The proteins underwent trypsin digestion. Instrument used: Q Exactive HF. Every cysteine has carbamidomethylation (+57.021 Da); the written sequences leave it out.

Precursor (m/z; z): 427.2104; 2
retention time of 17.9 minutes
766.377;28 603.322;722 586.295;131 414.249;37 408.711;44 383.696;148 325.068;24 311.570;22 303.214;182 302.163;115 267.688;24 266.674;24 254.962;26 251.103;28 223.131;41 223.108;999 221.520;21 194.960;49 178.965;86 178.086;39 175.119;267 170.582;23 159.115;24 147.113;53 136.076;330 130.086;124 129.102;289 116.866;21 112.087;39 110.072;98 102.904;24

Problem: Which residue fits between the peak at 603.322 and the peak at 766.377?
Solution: Gap 163.055: tyrosine (Y), residue mass 163.063.

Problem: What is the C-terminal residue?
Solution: R (arginine).

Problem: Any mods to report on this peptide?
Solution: No modifications to list.

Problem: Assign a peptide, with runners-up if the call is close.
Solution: SYGNEKR
Confidence in the match: probable

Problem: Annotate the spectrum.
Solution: 112.087 [immonium R-NH3]; 136.076 [immonium Y]; 175.119 [y1]; 223.108 [a2]; 251.103 [b2]; 302.163 [y5++]; 303.214 [y2]; 383.696 [y6++]; 414.249 [y3-H2O]; 586.295 [y5-NH3]; 603.322 [y5]; 766.377 [y6]

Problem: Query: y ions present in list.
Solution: y1, y2, y5 and y6.

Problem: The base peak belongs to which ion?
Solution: m/z 223.108 represents a2, namely the first 2 residues (SY), charge 1+, minus CO.